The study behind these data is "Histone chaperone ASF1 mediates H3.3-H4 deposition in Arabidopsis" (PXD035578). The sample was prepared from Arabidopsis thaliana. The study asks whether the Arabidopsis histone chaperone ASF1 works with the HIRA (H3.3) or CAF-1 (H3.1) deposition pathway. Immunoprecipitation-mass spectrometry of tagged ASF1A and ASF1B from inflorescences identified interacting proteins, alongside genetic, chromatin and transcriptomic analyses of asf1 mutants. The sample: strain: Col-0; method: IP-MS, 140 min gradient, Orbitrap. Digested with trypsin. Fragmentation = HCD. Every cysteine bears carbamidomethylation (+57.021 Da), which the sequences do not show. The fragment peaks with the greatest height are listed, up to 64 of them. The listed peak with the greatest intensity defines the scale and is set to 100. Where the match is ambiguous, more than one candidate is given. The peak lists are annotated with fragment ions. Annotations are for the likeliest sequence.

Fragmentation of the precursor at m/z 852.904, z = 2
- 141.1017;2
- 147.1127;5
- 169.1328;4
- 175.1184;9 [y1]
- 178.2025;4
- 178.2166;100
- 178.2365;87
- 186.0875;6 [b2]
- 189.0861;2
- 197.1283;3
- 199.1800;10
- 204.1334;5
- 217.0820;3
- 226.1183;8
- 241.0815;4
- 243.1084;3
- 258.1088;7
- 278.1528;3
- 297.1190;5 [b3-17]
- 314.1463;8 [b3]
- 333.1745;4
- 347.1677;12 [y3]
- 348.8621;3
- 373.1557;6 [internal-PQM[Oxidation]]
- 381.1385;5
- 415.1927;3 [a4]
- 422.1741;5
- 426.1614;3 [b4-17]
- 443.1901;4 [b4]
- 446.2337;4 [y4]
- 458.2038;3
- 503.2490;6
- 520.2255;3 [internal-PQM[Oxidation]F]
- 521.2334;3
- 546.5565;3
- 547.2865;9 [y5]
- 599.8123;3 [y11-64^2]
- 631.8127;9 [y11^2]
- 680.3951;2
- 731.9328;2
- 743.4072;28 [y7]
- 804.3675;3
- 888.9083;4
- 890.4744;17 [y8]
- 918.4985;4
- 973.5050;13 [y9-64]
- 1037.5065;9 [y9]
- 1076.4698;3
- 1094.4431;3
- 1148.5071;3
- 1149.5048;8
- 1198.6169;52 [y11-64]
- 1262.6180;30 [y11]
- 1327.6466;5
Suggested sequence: ANQEPQM[Oxidation]FPVTVGDR (99%)
Modified residues: oxidation on M7; Molecular formula: C72H113N21O25S; Share of listed intensity explained: 42%; Bond coverage: 10 of 14; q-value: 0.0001; Stretches of unproven order: A1-N2, P5-Q6, P9-V10, G13-D14